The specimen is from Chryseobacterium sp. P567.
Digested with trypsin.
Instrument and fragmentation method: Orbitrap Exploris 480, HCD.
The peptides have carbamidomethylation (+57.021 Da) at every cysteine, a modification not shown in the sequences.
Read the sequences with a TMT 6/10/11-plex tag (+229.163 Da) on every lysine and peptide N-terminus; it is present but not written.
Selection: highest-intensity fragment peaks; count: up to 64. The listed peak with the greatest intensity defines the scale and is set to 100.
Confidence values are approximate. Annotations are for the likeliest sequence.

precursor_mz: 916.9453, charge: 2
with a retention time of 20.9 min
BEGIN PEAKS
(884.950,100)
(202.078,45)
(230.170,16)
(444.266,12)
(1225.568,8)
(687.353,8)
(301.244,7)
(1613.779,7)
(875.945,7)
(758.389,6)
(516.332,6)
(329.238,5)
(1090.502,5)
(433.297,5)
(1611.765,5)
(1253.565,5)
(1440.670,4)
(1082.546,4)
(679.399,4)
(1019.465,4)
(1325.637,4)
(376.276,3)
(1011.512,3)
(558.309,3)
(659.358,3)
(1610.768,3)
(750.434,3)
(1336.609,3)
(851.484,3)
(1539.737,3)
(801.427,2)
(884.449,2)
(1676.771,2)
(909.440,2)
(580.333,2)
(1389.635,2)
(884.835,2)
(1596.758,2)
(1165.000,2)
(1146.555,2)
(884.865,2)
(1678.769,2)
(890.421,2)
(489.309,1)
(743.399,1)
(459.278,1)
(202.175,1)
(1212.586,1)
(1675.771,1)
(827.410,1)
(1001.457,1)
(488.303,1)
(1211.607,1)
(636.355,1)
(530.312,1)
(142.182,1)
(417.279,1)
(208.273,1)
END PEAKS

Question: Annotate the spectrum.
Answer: 376.276 y1; 433.297 y2; 580.333 y3; 743.399 y4; 1146.555 y8; 1389.635 y10; 329.238 b1; 444.266 b2; 558.309 b3; 687.353 b4; 758.389 b5; 1019.465 b7; 1090.502 b8; 1253.565 b9; 516.332 y3-CH4SO; 679.399 y4-CH4SO; 750.434 y5-CH4SO; 851.484 y6-CH4SO; 1011.512 y7-CH4SO; 1082.546 y8-CH4SO; 1325.637 y10-CH4SO; 1440.670 y11-CH4SO; 1001.457 b7-H2O; 1336.609 b10-CH4SO; 301.244 a1; 530.312 a3; 659.358 a4; 1225.568 a9; 884.950 parent-CH4SO 2+; 230.170 tag ion

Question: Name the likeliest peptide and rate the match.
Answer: VDNEACTAYM(+15.99)GK
Match probability: 99%
Also possible: none in contention

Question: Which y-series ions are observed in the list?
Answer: y1, y2, y3, y4, y8 and y10.

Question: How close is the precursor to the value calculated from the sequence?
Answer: From the calculated m/z, 916.9498, an error of -4.9 ppm follows.